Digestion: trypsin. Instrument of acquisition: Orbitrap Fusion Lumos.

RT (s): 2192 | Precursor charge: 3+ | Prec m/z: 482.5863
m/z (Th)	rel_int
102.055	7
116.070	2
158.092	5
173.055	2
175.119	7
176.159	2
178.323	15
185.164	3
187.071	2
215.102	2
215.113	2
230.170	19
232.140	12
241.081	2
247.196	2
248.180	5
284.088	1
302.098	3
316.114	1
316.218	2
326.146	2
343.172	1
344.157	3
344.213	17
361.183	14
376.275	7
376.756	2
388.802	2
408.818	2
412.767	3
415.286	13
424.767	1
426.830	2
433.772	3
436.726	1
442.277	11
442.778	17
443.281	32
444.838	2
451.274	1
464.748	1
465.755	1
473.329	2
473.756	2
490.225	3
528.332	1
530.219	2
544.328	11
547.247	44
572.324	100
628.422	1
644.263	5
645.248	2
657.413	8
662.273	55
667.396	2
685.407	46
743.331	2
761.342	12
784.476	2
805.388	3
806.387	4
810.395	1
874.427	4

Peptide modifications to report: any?
Yes, the following: a TMT 6/10/11-plex tag on the N-terminus.

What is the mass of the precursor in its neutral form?
The value is 1444.737 Da, the product of (m/z − 1.00728) and 3.

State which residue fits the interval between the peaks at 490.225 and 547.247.
The peaks are 57.022 apart, matching glycine (G) with residue mass 57.021.

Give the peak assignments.
102.055	imm E
158.092	y1-NH3
173.055	int DG
175.119	y1
187.071	int GE
215.102	int VD
215.113	y2-NH3
230.170	whole tag
232.140	y2
284.088	int DGE-H2O
302.098	int DGE
316.114	int GEE
316.218	a1
343.172	y3-H2O
344.157	y3-NH3
344.213	b1
361.183	y3
415.286	a2
443.281	b2
490.225	y4
530.219	y5-NH3
544.328	a3
547.247	y5
572.324	b3
644.263	y6-H2O
645.248	y6-NH3
657.413	a4
662.273	y6
667.396	b4-H2O
685.407	b4
743.331	y7-H2O
761.342	y7
784.476	b5
874.427	y8

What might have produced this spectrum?
(tmt)-NVELVDGEEGR, 0.99

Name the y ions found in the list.
y1, y2, y3, y4, y5, y6, y7 and y8.

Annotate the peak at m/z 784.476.
Ion b5 is the peak at m/z 784.476: the first 5 residues (NVELV), charge 1+.